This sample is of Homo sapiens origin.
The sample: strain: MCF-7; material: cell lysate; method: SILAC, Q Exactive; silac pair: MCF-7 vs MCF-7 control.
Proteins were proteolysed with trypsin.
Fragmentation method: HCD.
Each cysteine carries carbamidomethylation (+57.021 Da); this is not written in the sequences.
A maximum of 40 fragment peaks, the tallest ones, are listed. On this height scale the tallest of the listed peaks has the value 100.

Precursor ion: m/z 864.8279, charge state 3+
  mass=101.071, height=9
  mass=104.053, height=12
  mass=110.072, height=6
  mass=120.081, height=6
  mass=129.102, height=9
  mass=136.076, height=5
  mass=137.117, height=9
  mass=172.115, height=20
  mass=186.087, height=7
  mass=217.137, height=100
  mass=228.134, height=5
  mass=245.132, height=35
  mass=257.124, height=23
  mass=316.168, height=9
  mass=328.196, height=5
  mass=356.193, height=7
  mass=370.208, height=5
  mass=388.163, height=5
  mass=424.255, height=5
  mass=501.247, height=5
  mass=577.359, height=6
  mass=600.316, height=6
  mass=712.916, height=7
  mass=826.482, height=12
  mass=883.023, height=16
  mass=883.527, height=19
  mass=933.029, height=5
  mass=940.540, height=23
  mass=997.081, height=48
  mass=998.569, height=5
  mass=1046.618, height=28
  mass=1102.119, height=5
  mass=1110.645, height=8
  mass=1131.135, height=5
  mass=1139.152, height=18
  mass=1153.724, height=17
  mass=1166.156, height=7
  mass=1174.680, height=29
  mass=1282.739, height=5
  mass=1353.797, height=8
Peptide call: MIAGQVLDINLAAEPKVNRGKAGVK
Assignment confidence: 99%
Modifications: none | Formula: C113H198N34O33S | Calculated mass: 2591.4581 Da | Intensity explained: 87% | Backbone bonds with an ion: 12 of 24 | From protein: Heterogeneous nuclear ribonucleoproteins C1/C2 (HNRNPC, P07910) | Residues: 74-98 | Organism: Homo sapiens | Order not fixed by the main ion series: M1-I2, N10-L11, P15-K25
Assigned peaks:
  101.071 Q immonium
  104.053 M immonium
  129.102 y1-H2O
  186.087 GQ internal
  217.137 a2
  228.134 QV internal
  245.132 b2
  257.124 AGQ internal
  316.168 b3
  356.193 AGQV internal
  370.208 IAGQ internal
  501.247 b5
  577.359 y11 2+
  600.316 b6
  712.916 y14 2+
  826.482 y16 2+
  883.023 y17 2+
  883.527 y17 2+ iso1
  940.540 y18 2+
  997.081 y19 2+
  1046.618 y20 2+
  1102.119 y21-NH3 2+
  1110.645 y21 2+
  1139.152 y22 2+
  1153.724 y11
  1166.156 y23-NH3 2+
  1174.680 y23 2+
  1282.739 y12
  1353.797 y13